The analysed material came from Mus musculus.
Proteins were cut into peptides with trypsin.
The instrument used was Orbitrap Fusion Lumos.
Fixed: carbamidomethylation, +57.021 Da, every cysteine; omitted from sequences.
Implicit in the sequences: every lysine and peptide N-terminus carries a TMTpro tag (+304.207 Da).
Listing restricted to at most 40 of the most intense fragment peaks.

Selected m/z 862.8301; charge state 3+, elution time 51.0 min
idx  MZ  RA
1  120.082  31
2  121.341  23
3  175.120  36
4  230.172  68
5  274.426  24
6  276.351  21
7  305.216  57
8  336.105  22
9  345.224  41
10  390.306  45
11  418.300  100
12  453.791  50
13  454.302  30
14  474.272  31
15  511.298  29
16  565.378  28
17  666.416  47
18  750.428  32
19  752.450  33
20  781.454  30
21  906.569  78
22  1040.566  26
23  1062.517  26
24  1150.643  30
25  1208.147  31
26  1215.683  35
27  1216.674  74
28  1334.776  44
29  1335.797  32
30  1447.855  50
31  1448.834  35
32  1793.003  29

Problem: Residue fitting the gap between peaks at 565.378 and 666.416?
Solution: A difference of 101.038 is observed; it matches threonine (T), residue mass 101.048.

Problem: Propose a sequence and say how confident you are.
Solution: LFTESTGVLALEDKELGR - secure, 99%

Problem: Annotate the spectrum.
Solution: y1+ (175.120), y3+ (345.224), y4+ (474.272), y5+ (906.569), y5++ (453.791), y6++ (511.298), y7+ (1150.643), y9+ (1334.776), y10+ (1447.855), b1+ (418.300), b2+ (565.378), b3+ (666.416), b7+ (1040.566), a1+ (390.306), immonium F (120.082), cleaved tag (305.216)

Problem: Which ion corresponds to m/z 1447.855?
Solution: The ion y10+ gives the peak at m/z 1447.855; it corresponds to the last 10 residues (LALEDKELGR), charge 1+.

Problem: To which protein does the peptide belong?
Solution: Calcium-dependent secretion activator 1 (Cadps, Q80TJ1), residues 460 to 477 (other genes whose proteins hold it: 1).